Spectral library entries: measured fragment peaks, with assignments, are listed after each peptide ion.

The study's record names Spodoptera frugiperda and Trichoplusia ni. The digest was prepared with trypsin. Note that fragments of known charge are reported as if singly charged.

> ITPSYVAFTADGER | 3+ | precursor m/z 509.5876
120.081	49 (imm F)
136.076	12 (imm Y)
142.123	11
145.098	6 (int. TA-CO)
157.098	6 (int. PS-CO)
167.081	7 (int. PS-H2O)
173.092	4 (int. TA)
175.119	14 (y1)
176.107	3
185.092	14 (int. PS)
187.144	38 (a2)
191.118	4
215.139	26 (b2)
221.129	5 (int. FT-CO)
223.108	4 (int. SY-CO)
231.113	3 (int. FT-H2O)
235.144	5
249.124	4 (int. FT)
251.102	5 (int. SY)
266.115	3
302.150	4 (int. AFT-H2O)
320.162	3 (int. AFT)
330.145	27 (int. PSY-H2O)
337.151	3
348.157	37 (int. PSY)
361.183	70 (y3)
389.180	5 (y7-H2O^2)
403.196	3
419.232	15 (int. VAFT)
431.191	4
447.224	25 (int. PSYV)
449.209	4
459.185	4 (y4-NH3)
476.210	56 (y4)
490.268	7
500.252	7
518.261	25 (int. PSYVA)
544.277	7 (b5-H2O)
547.248	87 (y5)
562.291	7 (b5)
601.302	4
619.310	8
630.290	3 (y6-H2O)
643.345	6 (b6-H2O)
648.296	100 (y6)
662.357	4
665.331	9 (int. PSYVAF)
714.384	11 (b7-H2O)
732.391	11 (b7)
748.368	12
766.379	3
777.353	14 (y7-H2O)
795.365	62 (y7)
848.391	35 (y8-H2O)
866.401	63 (y8)
947.459	10 (y9-H2O)
965.471	19 (y9)
1110.526	3 (y10-H2O)
1128.537	16 (y10)
1197.549	6 (y11-H2O)
1215.569	19 (y11)
1294.606	19 (y12-H2O)
1321.710	8
1393.753	3
Confidence: 99%